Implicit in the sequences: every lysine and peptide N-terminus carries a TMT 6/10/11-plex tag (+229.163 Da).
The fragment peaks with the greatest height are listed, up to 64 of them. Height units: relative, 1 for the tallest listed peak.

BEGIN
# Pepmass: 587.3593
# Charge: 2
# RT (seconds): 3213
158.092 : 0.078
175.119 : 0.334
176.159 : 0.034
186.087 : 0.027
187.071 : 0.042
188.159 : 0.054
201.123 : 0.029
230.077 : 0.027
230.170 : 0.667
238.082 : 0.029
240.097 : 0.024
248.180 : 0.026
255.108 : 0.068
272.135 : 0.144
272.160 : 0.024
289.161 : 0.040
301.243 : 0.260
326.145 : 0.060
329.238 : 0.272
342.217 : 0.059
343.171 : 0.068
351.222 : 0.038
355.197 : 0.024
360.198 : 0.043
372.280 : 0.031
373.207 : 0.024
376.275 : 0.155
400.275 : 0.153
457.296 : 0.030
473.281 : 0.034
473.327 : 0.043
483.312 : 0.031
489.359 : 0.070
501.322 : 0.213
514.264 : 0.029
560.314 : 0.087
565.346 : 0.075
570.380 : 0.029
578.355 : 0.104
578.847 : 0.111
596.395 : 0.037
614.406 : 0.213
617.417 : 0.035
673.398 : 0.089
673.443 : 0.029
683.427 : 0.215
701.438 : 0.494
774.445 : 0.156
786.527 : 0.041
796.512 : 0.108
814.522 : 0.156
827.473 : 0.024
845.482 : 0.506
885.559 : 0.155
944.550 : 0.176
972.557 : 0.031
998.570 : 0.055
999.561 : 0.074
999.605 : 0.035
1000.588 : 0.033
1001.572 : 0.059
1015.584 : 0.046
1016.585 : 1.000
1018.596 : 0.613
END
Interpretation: VATLSLANR (secure)
Molecular formula: C48[13C]4H93N14[15N]O15
Monoisotopic mass: 1172.7080 Da
Matched intensity: 63%
Bond coverage: 8 of 8
Peak assignments:
| m/z | ion |
|---|---|
| 175.119 | y1 |
| 289.161 | y2 |
| 360.198 | y3 |
| 473.281 | y4 |
| 560.314 | y5 |
| 673.398 | y6 |
| 774.445 | y7 |
| 845.482 | y8 |
| 329.238 | b1 |
| 400.275 | b2 |
| 501.322 | b3 |
| 614.406 | b4 |
| 701.438 | b5 |
| 814.522 | b6 |
| 885.559 | b7 |
| 999.605 | b8 |
| 158.092 | y1-NH3 |
| 272.135 | y2-NH3 |
| 343.171 | y3-NH3 |
| 827.473 | y8-H2O |
| 483.312 | b3-H2O |
| 596.395 | b4-H2O |
| 683.427 | b5-H2O |
| 796.512 | b6-H2O |
| 301.243 | a1 |
| 372.280 | a2 |
| 473.327 | a3 |
| 673.443 | a5 |
| 786.527 | a6 |
| 578.355 | prec-H2O++ |
| 578.847 | prec-NH3++ |
| 186.087 | internal AN |
| 201.123 | internal LS |
| 272.160 | internal SLA |
| 373.207 | internal ATLS |
| 230.170 | whole tag |

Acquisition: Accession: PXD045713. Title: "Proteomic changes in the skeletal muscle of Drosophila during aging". In terms of species, the sample is from Drosophila melanogaster. Recorded for this sample: run type: fraction series; strain: w1118; material: thorax (skeletal muscle), male; mixed conditions: age 1 week and 8 weeks; fraction: 5. The enzyme used for digestion was trypsin. Instrument and fragmentation method: Orbitrap Fusion, HCD.